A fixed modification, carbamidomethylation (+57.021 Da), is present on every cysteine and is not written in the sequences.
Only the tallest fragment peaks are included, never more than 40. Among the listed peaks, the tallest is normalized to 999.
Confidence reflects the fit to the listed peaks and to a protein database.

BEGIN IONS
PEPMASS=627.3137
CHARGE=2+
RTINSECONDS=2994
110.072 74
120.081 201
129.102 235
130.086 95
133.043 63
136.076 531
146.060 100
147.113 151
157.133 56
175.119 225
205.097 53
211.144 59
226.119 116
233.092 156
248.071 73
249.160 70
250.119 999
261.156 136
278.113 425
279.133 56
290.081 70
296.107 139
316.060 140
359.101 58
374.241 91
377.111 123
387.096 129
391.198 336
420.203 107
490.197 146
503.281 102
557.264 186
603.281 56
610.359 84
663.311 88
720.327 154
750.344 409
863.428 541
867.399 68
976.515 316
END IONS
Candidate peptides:
#1 NYIISCELNK	near certain
Theoretical neutral mass: 1252.6122 Da; Matched intensity: 69%; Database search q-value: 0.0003; From protein: Transcriptional regulator (CD630_28230, Q183R2); Taxon: Clostridioides difficile; Neutral mass: 1252.613 Da
Fragment annotation: 250.12 is a2, 863.43 is y7, 136.08 is immonium Y, 278.11 is b2, 750.34 is y6, 391.20 is b3, 976.52 is y8, 129.10 is y1-H2O, 147.11 is y1, 490.20 is internal-ISCE, 261.16 is y2, 377.11 is internal-SCE, 503.28 is y4, 130.09 is y1-NH3, 374.24 is y3, 663.31 is y5, 248.07 is internal-SC, 290.08 is internal-CE, 133.04 is immonium C(cam), 359.10 is internal-SCE-H2O

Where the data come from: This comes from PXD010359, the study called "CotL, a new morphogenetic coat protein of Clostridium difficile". The biological material was derived from Clostridioides difficile 630. Sample conditions: strain: 630; material: spores; extract: total spore proteins, urea 8 M. Cleavage enzyme: trypsin. Acquisition: HCD on Q Exactive HF.